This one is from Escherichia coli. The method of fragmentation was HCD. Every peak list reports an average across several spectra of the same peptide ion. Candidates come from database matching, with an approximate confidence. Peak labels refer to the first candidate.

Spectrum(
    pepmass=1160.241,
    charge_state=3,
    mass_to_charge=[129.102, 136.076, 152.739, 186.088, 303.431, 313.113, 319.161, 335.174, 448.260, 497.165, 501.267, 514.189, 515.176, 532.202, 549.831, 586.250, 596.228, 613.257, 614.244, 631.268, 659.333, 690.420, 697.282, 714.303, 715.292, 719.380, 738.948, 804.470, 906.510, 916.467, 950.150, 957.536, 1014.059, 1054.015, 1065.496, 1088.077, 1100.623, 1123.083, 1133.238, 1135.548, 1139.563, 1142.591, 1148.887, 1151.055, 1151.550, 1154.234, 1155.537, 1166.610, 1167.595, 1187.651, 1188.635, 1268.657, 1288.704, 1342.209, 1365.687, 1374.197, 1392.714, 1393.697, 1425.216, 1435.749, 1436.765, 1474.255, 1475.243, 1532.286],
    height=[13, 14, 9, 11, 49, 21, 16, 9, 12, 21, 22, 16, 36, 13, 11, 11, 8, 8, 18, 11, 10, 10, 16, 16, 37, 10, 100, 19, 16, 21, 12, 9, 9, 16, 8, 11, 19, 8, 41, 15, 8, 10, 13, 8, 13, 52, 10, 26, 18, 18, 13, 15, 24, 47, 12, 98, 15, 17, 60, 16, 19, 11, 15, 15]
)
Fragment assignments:
y9(2+)	549.83
y12(2+) +PLA	690.42
y13(2+) +P	738.95
y14(2+) +M	804.47
y16(2+) +GF	906.51
y18(2+) +NT	1014.06
y20(2+) +AM(+15.99)	1123.08
y21(2+) +S	1166.61
y23(2+) +GF	1268.66
y25(2+) +PN	1374.20
y27(2+) +VT	1474.26
b2 +QG	186.09
b6	532.20
b7 +V	631.27
y25-CH4SO(2+)	1342.21
y25-NH3(2+)	1365.69
b4-NH3	313.11
b6-H2O	514.19
b6-NH3	515.18
b7-H2O	613.26
b7-NH3	614.24
b8-H2O	714.30
b8-NH3	715.29
p-H2O(3+)	1154.23
Candidate: QGGSSDVTPNGFSAM(+15.99)NTGFMPPLAAIERIEVIR - 0.90
Modified residues: oxidation on M15 | Elemental formula: C150H240N42O49S2 | Intensity explained: 48% | Bonds covered: 13 of 32